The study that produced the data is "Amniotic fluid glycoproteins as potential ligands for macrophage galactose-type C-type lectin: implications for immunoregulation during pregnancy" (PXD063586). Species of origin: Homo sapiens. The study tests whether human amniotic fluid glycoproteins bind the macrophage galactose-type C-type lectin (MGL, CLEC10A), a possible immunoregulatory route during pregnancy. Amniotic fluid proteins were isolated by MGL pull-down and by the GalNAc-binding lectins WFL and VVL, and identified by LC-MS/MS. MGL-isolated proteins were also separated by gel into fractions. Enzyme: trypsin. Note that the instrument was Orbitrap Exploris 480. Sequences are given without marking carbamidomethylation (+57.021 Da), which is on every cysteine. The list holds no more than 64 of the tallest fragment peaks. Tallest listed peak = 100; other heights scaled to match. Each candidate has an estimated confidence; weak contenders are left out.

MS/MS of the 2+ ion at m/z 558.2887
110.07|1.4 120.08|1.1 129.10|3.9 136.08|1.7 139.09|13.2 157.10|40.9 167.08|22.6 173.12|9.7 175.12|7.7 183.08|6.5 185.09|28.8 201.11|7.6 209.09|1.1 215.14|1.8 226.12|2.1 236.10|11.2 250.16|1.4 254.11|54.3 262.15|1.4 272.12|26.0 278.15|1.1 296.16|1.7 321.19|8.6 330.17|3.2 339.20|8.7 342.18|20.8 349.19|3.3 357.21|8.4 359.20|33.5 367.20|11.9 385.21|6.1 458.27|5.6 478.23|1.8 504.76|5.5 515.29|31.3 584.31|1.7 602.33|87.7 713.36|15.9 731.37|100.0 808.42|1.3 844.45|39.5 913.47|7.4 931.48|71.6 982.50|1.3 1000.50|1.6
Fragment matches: 175.12: y(1) +R, 262.15: y(2) +S, 359.20: y(3) +P, 458.27: y(4) +V, 515.29: y(5) +G, 602.33: y(6) +S, 731.37: y(7) +E, 844.45: y(8) +L, 931.48: y(9) +S, 185.09: b(2) +[+26.0157]-AS, 272.12: b(3) +S, 385.21: b(4) +L, 342.18: y(3)-NH3, 584.31: y(6)-H2O, 713.36: y(7)-H2O, 913.47: y(9)-H2O, 1000.50: y(10)-H2O, 167.08: b(2)-H2O, 254.11: b(3)-H2O, 367.20: b(4)-H2O, 157.10: a(2), 357.21: a(4), 330.17: internal SLE
Suggested sequence: [+26.0157]-ASSLESGVPSR
Reliability: 85%
Backbone bonds with an ion: 9 of 10
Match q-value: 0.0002
Precursor neutral mass: 1114.563 Da
Residues whose order the peaks leave open: A1-S2